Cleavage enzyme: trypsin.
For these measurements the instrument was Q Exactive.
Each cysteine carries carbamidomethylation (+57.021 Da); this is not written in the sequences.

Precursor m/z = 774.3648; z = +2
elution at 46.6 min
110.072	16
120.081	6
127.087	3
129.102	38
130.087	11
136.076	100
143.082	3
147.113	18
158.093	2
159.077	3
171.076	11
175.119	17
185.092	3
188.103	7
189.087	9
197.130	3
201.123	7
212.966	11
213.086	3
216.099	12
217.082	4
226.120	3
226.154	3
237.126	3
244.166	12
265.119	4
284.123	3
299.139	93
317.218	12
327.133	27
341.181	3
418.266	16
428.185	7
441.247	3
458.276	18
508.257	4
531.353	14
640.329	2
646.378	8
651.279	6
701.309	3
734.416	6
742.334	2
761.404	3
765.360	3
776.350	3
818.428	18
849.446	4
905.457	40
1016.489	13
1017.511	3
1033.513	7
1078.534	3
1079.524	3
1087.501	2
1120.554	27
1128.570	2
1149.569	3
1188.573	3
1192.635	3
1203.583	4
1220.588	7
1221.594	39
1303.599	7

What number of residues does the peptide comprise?
Peptide length = 14 residues.

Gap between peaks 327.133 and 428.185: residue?
They sit 101.052 apart, and that matches threonine (T) (residue mass 101.048).

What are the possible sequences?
{"YYTSQSGDDLTGLK": "99%"}

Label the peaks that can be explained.
129.102 is y1-H2O, 130.087 is y1-NH3, 136.076 is Y immonium, 147.113 is y1, 159.077 is int TG, 171.076 is int TS-H2O, 188.103 is int SQ-CO, 189.087 is int TS, 216.099 is int SQ, 265.119 is int YT, 299.139 is a2, 317.218 is y3, 327.133 is b2, 418.266 is y4, 428.185 is b3, 508.257 is y10-H2O++, 531.353 is y5, 646.378 is y6, 761.404 is y7, 765.360 is p-H2O++, 818.428 is y8, 905.457 is y9, 1016.489 is y10-NH3, 1033.513 is y10, 1120.554 is y11, 1203.583 is y12-H2O, 1221.594 is y12

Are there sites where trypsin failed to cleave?
Count: 0.